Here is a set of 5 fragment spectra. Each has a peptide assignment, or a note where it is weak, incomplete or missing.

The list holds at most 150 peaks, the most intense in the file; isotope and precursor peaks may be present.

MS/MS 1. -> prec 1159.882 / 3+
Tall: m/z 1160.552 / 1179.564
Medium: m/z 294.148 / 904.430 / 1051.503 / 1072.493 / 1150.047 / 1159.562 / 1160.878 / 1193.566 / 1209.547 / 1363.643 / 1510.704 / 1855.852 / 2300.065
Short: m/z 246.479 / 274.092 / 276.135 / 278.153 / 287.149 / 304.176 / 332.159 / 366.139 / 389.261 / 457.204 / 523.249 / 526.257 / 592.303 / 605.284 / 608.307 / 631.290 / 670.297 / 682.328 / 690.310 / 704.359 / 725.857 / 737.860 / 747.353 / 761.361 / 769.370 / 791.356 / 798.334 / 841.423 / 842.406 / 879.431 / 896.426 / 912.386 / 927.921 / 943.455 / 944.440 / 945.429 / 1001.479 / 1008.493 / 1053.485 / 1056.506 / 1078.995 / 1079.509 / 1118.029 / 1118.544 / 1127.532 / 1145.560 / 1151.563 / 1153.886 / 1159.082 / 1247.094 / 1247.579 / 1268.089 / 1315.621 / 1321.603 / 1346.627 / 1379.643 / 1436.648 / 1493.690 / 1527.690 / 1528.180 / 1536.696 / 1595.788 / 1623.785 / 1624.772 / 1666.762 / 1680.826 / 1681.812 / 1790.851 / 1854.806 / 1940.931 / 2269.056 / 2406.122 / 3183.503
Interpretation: FRC[Carbamidomethyl]PETLFQPSFIGMESAGIHETAYNSIM[Oxidation]K
Chance of being right: 95%
Bonds covered: 20 of 29
What each peak is:
- 276.135: internal FQ
- 287.149: b2-NH3+
- 294.148: y2+
- 304.176: b2+
- 332.159: internal PSF
- 526.257: b8++
- 605.284: y10++
- 608.307: y5+
- 682.328: b11++
- 690.310: b5+
- 725.857: y13++
- 747.353: b12-NH3++
- 769.370: y14++
- 791.356: b6+
- 842.406: y7+
- 904.430: b7+
- 927.921: y17++
- 943.455: y8+
- 1008.493: y9-CH4SO+
- 1051.503: b8+
- 1072.493: y9+
- 1145.560: y10-CH4SO+
- 1150.047: y21++
- 1151.563: a9+
- 1153.886: prec-H2O+++
- 1179.564: b9+
- 1209.547: y10+
- 1268.089: b22++
- 1346.627: b11-NH3+
- 1363.643: b11+
- 1379.643: y12+
- 1493.690: b12-NH3+
- 1510.704: b12+
- 1527.690: b27-NH3++
- 1528.180: b27-NH3++ M+1
- 1623.785: b13+
- 1666.762: y15+
- 1680.826: b14+
- 1854.806: y17+
- 1940.931: b16+
- 2269.056: b20+
- 2406.122: b21+

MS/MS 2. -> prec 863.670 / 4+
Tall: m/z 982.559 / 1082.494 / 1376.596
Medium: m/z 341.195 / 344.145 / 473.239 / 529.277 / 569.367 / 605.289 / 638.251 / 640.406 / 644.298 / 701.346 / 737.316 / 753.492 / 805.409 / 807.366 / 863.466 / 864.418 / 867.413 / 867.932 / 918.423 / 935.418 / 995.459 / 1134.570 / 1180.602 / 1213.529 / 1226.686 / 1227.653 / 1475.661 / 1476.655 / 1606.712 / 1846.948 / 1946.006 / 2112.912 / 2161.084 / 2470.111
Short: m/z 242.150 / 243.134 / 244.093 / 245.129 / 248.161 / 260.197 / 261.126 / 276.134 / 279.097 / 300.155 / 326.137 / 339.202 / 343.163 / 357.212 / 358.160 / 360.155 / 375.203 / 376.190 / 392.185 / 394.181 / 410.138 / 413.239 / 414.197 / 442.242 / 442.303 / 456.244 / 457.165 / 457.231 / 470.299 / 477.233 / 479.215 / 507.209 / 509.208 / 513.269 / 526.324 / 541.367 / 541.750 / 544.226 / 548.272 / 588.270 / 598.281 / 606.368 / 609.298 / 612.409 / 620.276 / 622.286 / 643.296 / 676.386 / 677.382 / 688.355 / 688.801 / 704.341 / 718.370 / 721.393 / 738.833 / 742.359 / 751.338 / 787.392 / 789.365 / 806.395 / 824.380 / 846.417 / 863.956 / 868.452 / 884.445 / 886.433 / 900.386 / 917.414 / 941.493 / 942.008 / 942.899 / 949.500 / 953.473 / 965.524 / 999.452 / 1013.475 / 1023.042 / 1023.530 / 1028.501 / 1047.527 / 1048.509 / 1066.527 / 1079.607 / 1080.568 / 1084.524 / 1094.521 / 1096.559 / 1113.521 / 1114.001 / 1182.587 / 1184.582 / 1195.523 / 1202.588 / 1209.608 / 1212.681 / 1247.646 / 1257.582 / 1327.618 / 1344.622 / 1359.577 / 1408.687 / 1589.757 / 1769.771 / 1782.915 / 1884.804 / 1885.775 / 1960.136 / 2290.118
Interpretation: KVEIVAINDPFIDLDYMVYMFQYDSTHGK
Chance of being right: 99%
Bonds covered: 23 of 28
Protein: Glyceraldehyde-3-phosphate dehydrogenase (gapdh, Q5XJ10)
What each peak is:
- 243.134: internal EI
- 245.129: internal PF
- 276.134: internal FQ
- 279.097: internal DY
- 339.202: b3-H2O+
- 341.195: y3+
- 343.163: internal IND
- 344.145: internal DLD
- 357.212: b3+
- 360.155: internal DPF
- 376.190: internal FID
- 392.185: internal LDY
- 394.181: internal YMV
- 410.138: internal DYM
- 413.239: internal EIVA
- 414.197: internal AIND
- 442.242: y4+
- 442.303: a4+
- 457.231: internal IDLD
- 470.299: b4+
- 473.239: internal DPFI
- 507.209: internal DLDY
- 509.208: internal DYMV
- 529.277: y5+
- 541.750: y9++
- 569.367: b5+
- 612.409: a6+
- 640.406: b6+
- 644.298: y6+
- 688.801: y11++
- 753.492: b7+
- 789.365: y7-H2O+
- 807.366: y7+
- 900.386: y22+++
- 917.414: y8-H2O+
- 935.418: y8+
- 942.899: y15++
- 965.524: b9-NH3+
- 982.559: b9+
- 999.452: y16++
- 1079.607: b10+
- 1082.494: y9+
- 1113.521: y18++
- 1195.523: y10-H2O+
- 1213.529: y10+
- 1226.686: b11+
- 1359.577: y11-NH3+
- 1376.596: y11+
- 1475.661: y12+
- 1476.655: y12+ M+1
- 1606.712: y13+
- 1769.771: y14+
- 1884.804: y15+
- 2112.912: y17+
- 2470.111: y20+

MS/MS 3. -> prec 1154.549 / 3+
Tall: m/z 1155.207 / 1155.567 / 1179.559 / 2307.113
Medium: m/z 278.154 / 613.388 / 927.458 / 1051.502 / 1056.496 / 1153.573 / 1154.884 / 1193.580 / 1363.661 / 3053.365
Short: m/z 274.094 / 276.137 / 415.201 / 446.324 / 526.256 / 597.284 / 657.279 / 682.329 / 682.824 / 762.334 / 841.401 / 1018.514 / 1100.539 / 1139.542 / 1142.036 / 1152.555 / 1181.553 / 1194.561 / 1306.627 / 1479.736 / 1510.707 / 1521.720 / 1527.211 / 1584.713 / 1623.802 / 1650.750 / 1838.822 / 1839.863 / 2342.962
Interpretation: FRC[Carbamidomethyl]PETLFQPSFIGMESAGIHETAYNSIMK
Chance of being right: 60%
Other contenders: FRC[Carbamidomethyl]PETLFQPSFIGMESAGIHETTYNGIMK (30%)
More than one sequence is compatible with the scan.
What each peak is (best match):
- 278.154: y2+
- 526.256: b8++
- 597.284: y10++
- 682.329: b11++
- 927.458: y8+
- 1051.502: b8+
- 1056.496: y9+
- 1142.036: y21++
- 1179.559: b9+
- 1193.580: y10+
- 1194.561: b21-H2O++
- 1306.627: y11+
- 1363.661: b11+
- 1510.707: b12+
- 1521.720: y14+
- 1527.211: b27-H2O++
- 1623.802: b13+
- 1650.750: y15+
- 1838.822: y17+
- 3053.365: b27-H2O+

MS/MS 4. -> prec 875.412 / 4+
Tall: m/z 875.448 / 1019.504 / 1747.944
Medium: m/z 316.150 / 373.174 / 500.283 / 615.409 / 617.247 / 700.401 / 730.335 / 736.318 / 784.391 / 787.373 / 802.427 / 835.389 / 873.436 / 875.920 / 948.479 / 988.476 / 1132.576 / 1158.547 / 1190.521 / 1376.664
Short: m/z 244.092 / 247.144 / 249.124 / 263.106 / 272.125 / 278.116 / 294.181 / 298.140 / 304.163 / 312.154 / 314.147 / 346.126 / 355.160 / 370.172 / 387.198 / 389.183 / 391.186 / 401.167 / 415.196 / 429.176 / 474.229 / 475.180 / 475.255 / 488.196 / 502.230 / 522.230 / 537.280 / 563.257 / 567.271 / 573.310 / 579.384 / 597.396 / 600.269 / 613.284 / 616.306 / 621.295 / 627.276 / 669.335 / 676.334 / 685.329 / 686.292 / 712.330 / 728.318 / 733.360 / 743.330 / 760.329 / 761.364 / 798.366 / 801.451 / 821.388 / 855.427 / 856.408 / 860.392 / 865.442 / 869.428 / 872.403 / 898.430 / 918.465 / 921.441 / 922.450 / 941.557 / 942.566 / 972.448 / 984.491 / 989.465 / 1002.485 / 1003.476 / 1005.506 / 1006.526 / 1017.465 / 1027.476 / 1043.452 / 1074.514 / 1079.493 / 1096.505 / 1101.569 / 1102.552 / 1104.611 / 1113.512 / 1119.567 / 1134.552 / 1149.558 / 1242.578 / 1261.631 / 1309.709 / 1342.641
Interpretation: IGYNPASVAFVPISGWHGDNMLEASSNM[Oxidation]GWFK
Chance of being right: 55%
Other contenders: anything else (45%)
What each peak is:
- 294.181: y2+
- 522.230: y9++
- 537.280: y4+
- 616.306: b6+
- 685.329: b7-H2O+
- 784.391: b8-H2O+
- 798.366: y6+
- 821.388: y7-CH4SO+
- 855.427: b9-H2O+
- 856.408: b9-NH3+
- 873.436: b9+
- 918.465: b18-H2O++
- 1002.485: b10-H2O+
- 1003.476: b10-NH3+
- 1043.452: y9+
- 1101.569: b11-H2O+
- 1102.552: b11-NH3+
- 1119.567: b11+
- 1190.521: y21++
- 1342.641: b26-NH3++

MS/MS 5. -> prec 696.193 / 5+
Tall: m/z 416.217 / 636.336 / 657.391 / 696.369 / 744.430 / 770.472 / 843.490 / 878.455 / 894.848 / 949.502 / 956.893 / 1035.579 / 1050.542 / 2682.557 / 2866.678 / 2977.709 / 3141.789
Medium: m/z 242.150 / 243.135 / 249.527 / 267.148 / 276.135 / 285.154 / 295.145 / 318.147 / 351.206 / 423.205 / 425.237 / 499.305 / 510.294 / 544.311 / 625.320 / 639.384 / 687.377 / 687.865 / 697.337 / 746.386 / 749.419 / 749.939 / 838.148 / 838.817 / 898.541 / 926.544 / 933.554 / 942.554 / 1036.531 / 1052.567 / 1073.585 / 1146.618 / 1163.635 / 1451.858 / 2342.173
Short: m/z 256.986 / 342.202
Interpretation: TSFFQALGITTKISRGTIEILSDVQLIKPGDK
Chance of being right: 90%
Bonds covered: 10 of 31
Protein: Large ribosomal subunit protein uL10 (rplp0, Q9PV90)
What each peak is:
- 242.150: internal ALG
- 318.147: b3-H2O+
- 416.217: y4+
- 423.205: internal FFQ
- 499.305: y9++
- 544.311: y5+
- 639.384: y6-H2O+
- 657.391: y6+
- 770.472: y7+
- 838.148: y23+++
- 894.848: y25+++
- 898.541: y8+
- 2682.557: y25+
- 2866.678: y27+
- 2977.709: y28-NH3+
- 3141.789: y29+

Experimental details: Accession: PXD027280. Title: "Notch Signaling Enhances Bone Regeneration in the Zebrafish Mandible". Taxonomy: Danio rerio. Protease for the digest: trypsin. Acquisition instrument: Q Exactive HF. Fragment m/z values are singly charged equivalents where a charge could be assigned, and as recorded otherwise.